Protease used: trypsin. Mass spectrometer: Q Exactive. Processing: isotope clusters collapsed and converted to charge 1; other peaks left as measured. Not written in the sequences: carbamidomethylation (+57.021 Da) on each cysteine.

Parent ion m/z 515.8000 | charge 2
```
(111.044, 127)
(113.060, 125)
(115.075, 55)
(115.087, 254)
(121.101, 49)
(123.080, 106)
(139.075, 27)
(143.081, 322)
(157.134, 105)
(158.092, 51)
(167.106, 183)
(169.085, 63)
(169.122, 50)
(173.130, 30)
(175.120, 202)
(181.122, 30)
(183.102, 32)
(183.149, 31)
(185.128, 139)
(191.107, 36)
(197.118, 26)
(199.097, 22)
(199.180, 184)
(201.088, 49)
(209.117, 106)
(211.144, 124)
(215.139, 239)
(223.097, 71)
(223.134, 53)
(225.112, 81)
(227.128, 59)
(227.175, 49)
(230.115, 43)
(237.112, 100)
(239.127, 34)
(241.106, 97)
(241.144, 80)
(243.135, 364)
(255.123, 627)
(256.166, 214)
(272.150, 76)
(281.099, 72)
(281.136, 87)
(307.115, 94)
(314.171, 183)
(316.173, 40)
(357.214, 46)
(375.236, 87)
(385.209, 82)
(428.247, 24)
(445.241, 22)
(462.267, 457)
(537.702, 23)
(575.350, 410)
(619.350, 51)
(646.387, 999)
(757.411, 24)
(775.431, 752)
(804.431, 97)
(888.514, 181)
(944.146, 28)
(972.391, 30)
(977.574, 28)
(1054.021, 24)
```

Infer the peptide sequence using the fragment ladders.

Precursor at m/z 515.8000 and 2+, hence neutral mass 1029.585 Da.

y fragments, read from the C-terminus, starting with one water and one proton (19.018):
y1 175.120: +156.102 = R
y3 375.236: +200.116 = maybe L/I + S, or T + V; order not shown
y4 462.267: +87.031 = S
y5 575.350: +113.083 = L/I
y6 646.387: +71.037 = A
y7 775.431: +129.044 = E
y8 888.514: +113.083 = L/I
Remainder from the last y ion to MH+: 142.08 = maybe A + A

Series: b; read from: N-terminus; start: a proton (1.007):
b2 143.081: +142.074 = maybe A + A
b3 256.166: +113.085 = L/I
b4 385.209: +129.043 = E

The steps fix <142.074>LEALS<200.116>R, where a mass stands for residues that they leave open. L stands for leucine or isoleucine, which have the same mass.

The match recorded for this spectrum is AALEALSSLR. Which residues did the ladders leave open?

142.074: AA, 142.074 by calculation
200.116: SL, 200.116 by calculation
Whole peptide: calculated 1029.582 Da, measured 1029.585.

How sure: 99%
Matched peaks:
mz,ion
115.087,a2
143.081,b2
157.134,int AL-CO
158.092,y1-NH3
175.120,y1
185.128,int AL
201.088,int EA
215.139,int LE-CO
243.135,int LE
256.166,b3
314.171,int ALE
357.214,a4
375.236,y3
385.209,b4
445.241,y4-NH3
462.267,y4
575.350,y5
646.387,y6
775.431,y7
888.514,y8